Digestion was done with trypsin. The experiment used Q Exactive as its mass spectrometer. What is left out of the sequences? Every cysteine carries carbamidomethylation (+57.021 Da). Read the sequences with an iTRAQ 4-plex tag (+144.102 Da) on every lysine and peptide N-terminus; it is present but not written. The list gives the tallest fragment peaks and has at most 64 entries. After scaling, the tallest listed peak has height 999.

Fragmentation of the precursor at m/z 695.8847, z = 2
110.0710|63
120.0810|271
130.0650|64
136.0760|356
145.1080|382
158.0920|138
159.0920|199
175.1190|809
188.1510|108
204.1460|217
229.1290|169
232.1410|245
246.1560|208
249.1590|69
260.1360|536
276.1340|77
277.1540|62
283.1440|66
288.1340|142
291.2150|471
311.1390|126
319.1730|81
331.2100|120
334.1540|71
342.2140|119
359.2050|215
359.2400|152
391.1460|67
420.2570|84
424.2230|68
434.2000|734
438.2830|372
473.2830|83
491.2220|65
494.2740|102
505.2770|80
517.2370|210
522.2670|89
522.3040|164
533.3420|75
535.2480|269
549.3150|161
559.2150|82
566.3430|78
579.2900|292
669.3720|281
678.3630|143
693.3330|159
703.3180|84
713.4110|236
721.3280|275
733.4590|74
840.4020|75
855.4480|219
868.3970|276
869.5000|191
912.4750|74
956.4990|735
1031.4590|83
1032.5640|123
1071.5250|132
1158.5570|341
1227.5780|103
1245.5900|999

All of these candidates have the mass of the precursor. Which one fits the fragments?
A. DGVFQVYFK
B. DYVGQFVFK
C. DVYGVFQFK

Which one? C, DVYGVFQFK. b and y ions with a match: 3 for A, 6 for B and 11 for C.

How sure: 99%
Peak identities:
b1 260.1360
y1 291.2150
tag ion 145.1080
y2 438.2830
imm Y 136.0760
b4 579.2900
imm F 120.0810
a1 232.1410
y4 713.4110
b2 359.2050
y6 869.5000
y3-NH3 549.3150
b5 678.3630
y7 1032.5640
a2 331.2100
a3 494.2740
b3 522.2670
y3 566.3430